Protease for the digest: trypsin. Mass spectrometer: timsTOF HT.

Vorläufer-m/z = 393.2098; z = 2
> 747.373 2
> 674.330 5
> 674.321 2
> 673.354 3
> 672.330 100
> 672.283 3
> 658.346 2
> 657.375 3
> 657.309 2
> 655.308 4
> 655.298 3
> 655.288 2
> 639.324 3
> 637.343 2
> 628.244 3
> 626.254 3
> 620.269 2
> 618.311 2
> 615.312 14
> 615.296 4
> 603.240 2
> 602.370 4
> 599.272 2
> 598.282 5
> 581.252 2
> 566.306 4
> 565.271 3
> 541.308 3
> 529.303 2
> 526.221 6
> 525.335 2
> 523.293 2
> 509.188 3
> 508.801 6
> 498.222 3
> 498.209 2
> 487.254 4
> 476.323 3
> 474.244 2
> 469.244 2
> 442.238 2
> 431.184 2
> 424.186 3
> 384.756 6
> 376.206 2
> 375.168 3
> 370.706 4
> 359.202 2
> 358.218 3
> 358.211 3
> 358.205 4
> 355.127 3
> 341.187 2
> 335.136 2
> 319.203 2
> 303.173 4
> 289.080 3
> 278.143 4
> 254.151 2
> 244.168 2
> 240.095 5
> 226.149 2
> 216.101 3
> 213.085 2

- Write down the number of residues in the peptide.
  7 residues long.

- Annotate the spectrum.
  672.330 = y_6, 615.312 = y_5, 598.282 = y_5-NH3, 487.254 = y_4, 655.308 = y_6-NH3, 358.211 = y_3, 244.168 = y_2, 469.244 = y_4-H2O, 341.187 = y_3-NH3

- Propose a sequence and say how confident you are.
  IGQENPK
Confidence: almost certain, 98%

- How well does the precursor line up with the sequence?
  The m/z calculates to 393.2112, so the error is -3.6 ppm.

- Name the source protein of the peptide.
  HEAT repeat domain-containing protein (NEF87_004405, A0ABY6HX82), residues 272 to 278.

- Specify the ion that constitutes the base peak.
  m/z 672.330 is assigned as y_6, that is, the last 6 residues (GQENPK), charge 1+.